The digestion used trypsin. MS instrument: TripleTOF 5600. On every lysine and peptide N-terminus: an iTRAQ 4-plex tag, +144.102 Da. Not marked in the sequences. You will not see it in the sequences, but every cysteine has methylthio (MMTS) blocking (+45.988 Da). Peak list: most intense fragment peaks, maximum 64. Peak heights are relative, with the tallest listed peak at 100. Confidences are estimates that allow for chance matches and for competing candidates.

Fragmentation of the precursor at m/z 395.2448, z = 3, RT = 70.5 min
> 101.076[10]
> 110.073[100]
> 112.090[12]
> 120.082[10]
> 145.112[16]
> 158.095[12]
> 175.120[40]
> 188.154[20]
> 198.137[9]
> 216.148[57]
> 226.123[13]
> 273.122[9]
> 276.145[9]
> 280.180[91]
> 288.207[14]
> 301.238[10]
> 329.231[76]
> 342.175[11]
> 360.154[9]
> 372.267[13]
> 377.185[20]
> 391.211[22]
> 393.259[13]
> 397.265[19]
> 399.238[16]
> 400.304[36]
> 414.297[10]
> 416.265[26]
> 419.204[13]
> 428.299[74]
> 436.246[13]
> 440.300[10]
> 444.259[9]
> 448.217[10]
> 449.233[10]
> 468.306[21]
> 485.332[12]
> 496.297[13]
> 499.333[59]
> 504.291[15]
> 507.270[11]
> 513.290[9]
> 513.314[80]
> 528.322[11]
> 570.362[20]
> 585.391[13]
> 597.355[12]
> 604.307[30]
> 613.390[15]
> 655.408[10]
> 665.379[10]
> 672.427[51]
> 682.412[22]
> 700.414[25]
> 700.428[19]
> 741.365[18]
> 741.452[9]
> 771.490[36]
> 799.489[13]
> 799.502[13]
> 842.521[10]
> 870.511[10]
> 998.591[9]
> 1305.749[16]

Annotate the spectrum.
175.120 [y1], 288.207 [y2], 416.265 [y3], 513.314 [y4], 216.148 [b1], 329.231 [b2], 428.299 [b3], 499.333 [b4], 570.362 [b5], 158.095 [y1-NH3], 399.238 [y3-NH3], 496.297 [y4-NH3], 188.154 [a1], 301.238 [a2], 400.304 [a3]

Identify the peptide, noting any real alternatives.
ALVAATPQLR
ID confidence: 0.99
Other candidates: none found

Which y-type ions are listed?
y1, y2, y3 and y4.